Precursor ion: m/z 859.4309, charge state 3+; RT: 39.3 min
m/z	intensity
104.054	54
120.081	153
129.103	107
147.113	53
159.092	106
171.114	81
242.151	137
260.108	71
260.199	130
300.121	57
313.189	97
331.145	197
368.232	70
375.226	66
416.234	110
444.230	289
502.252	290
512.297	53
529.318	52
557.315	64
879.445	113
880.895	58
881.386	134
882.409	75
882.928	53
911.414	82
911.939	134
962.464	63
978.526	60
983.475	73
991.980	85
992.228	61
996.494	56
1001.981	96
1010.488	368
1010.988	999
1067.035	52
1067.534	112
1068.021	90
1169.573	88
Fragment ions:
y1 147.113
y2 260.199
y3 375.226
y7 879.445
y8 1010.488
y15++ 882.928
y19++ 1067.035
b2 171.114
b3 242.151
b5 444.230
b6 557.315
y1-H2O 129.103
y18-NH3++ 1001.981
a5 416.234
a6 529.318
GAM internal 260.108
GAMA internal 331.145
imm. M 104.054
y19++ M+1 1067.534
Leading candidate: LGAMAIPTGPGNTEKQMEMMIDLK (90%)
Modifications: none | Monoisotopic mass: 2575.2518 Da | Error: +7.4 ppm | Share of listed intensity explained: 43% | From protein: Phenylacetate-coenzyme A ligase (SAMN02745219_00225, A0A1M6APC6) | Protein positions: 154-177 | Measured neutral mass: 2575.271 Da

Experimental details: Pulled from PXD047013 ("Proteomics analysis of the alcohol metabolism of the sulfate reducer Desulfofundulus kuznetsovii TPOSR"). Source species: Desulfofundulus sp. TPOSR. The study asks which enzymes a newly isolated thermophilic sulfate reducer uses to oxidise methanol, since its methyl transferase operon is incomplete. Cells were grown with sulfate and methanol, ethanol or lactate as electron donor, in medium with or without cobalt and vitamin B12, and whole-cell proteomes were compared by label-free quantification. Sample details: strain: TPOSR (DSM 110707); genome: GCF_011393055.1; material: cells; treatment: lactate (20 mM) as electron donor; time: mid-exponential phase. Proteolysis: trypsin. Acquisition details: instrument Orbitrap Exploris 480, fragmentation HCD.